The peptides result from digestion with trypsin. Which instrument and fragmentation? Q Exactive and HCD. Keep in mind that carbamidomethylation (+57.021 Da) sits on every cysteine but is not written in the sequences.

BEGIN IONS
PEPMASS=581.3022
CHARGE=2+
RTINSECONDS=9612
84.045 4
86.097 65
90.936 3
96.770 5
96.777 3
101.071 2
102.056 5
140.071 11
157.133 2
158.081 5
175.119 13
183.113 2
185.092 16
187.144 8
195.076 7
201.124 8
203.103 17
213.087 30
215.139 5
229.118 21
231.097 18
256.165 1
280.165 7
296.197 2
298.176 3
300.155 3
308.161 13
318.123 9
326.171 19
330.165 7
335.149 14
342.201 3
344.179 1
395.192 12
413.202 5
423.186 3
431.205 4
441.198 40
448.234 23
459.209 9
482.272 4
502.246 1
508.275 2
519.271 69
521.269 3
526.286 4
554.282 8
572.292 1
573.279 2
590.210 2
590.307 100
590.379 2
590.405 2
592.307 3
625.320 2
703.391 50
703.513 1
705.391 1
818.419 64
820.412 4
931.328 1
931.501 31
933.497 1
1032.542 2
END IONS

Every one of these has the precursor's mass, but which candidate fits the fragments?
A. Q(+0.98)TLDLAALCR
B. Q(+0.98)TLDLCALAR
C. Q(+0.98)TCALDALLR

A; Q(+0.98)TLDLAALCR. A count of matched b and y ions gives 13 for A, 10 for B and 4 for C.

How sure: firm
Fragment assignments:
590.307,y5
519.271,y4
86.097,imm L/I
818.419,y7
703.391,y6
441.198,b4-H2O
931.501,y8
213.087,b2-H2O
448.234,y3
229.118,internal LD
326.171,b3-H2O
231.097,b2
203.103,a2
335.149,y2
175.119,y1
318.123,y2-NH3
459.209,b4
187.144,internal TL-CO
201.124,internal LD-CO
554.282,b5-H2O
330.165,internal TLD
102.056,a1
215.139,internal TL
431.205,y3-NH3
300.155,internal DLA
342.201,internal LDL
625.320,b6-H2O
573.279,y5-NH3
1032.542,y9
572.292,b5
502.246,y4-NH3
256.165,internal LAA
344.179,b3